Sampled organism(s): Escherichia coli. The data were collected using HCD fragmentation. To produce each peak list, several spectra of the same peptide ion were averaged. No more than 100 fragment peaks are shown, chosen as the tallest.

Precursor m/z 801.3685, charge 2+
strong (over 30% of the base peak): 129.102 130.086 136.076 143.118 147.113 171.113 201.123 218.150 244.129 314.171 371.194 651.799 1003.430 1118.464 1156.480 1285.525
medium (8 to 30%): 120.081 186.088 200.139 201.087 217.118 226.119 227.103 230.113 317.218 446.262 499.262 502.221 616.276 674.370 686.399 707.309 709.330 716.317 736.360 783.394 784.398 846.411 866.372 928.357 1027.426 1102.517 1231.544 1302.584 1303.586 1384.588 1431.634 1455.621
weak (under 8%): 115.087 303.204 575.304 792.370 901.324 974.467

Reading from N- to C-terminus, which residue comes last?
Lysine, K.

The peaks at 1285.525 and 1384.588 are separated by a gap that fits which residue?
The gap equals 99.063 and corresponds to valine (V), which has a residue mass of 99.068.

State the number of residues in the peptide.
The peptide is 14 residues long.

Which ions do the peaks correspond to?
y1 +K: 147.113
y2 +A: 218.150
y3 +V: 317.218
y4 +E: 446.262
y7 +C(cam)VD(mmts): 866.372
y8 +H: 1003.430
y8^2+: 502.221
y9 +D: 1118.464
y10 +L: 1231.544
y10^2+: 616.276
y11 +A: 1302.584
y11^2+: 651.799
y12 +E: 1431.634
y12^2+: 716.317
b2 +AV: 171.113
b4 +EA: 371.194
b7 +LDH: 736.360
b10 +C(cam)VD(mmts): 1156.480
b11 +E: 1285.525
b12 +V: 1384.588
b13 +A: 1455.621
y1-H2O: 129.102
y1-NH3: 130.086
y2-H2O: 200.139
y2-NH3: 201.123
y12-H2O^2+: 707.309
a2: 143.118
precursor-H2O^2+: 792.370
internal-EA: 201.087
internal-EAL: 314.171
y11 isotope: 1303.586

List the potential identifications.
AVEALDHC(cam)VD(mmts)EVAK
Confidence: 0.99

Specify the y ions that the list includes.
y1, y2, y3, y4, y7, y8, y9, y10, y11 and y12.

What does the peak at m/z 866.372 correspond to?
The signal at m/z 866.372 corresponds to y7, namely the last 7 residues (CVDEVAK), charge 1+.

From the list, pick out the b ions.
b2, b4, b7, b10, b11, b12 and b13.